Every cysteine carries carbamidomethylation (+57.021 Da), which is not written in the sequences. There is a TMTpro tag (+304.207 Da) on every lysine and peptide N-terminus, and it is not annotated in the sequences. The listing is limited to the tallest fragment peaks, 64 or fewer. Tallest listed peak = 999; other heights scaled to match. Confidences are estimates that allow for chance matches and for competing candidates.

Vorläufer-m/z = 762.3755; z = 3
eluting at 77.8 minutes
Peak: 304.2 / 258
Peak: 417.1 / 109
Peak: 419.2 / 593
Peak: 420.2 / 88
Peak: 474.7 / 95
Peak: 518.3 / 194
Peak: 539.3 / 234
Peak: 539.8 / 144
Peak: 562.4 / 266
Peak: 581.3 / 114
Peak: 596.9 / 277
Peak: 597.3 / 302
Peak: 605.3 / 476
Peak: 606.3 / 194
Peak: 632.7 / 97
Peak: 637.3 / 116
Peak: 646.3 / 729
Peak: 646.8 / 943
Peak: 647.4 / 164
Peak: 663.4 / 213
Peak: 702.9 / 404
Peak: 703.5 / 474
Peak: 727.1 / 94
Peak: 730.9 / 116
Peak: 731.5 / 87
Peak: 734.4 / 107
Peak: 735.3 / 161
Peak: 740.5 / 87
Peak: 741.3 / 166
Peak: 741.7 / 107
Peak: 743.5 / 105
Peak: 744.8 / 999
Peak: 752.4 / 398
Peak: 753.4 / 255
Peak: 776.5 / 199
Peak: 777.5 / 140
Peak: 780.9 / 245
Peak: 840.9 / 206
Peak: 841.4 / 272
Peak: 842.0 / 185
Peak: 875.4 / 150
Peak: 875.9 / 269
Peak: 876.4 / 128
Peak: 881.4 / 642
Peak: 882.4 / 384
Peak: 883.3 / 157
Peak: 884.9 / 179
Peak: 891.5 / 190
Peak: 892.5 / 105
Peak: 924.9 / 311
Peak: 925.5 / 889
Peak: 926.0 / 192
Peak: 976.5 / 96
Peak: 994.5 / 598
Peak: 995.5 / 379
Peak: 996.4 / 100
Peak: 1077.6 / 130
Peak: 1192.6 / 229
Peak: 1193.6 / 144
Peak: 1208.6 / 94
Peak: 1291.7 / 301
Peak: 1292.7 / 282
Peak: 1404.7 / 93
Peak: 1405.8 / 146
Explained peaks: [(304.2, "y2"), (419.2, "y3"), (420.2, "y3 13C"), (518.3, "y4"), (562.4, "b3"), (596.9, "b9 2+"), (605.3, "y5"), (606.3, "y5 13C"), (637.3, "b10-H2O 2+"), (646.8, "b10 2+"), (663.4, "b4"), (702.9, "b11 2+"), (735.3, "y6-NH3"), (752.4, "y6"), (776.5, "b5"), (841.4, "b13 2+"), (881.4, "y7"), (882.4, "y7 13C"), (884.9, "b14 2+"), (891.5, "b6"), (892.5, "b6 13C"), (924.9, "b15-H2O 2+"), (994.5, "y8"), (995.5, "y8 13C"), (1077.6, "b8"), (1192.6, "b9"), (1193.6, "b9 13C"), (1208.6, "y10"), (1291.7, "b10"), (1292.7, "b10 13C"), (1404.7, "b11")]
Match: GTVTLDGEDVLEM[+15.9949]SVDER
How sure: 99%
Modified residues: oxidation on M13
Formula: C88[13C]7H158N22[15N]2O38S
Monoisotopic mass: 2284.1065 Da
Error: -0.8 ppm
Bond coverage: 13 of 17
Neutral mass: 2284.105 Da
Residues whose order the peaks leave open: G1-V3, G7-E8, E17-R18

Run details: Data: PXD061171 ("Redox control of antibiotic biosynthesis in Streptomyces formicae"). Derived from Streptomyces formicae. Recorded for this sample: material: whole-cell biomass; medium: SFM agar; time: 5 days growth. For digestion, trypsin was used. Spectra from Orbitrap Eclipse, fragmentation method CID. Expect fragment mass errors of up to 0.5 m/z.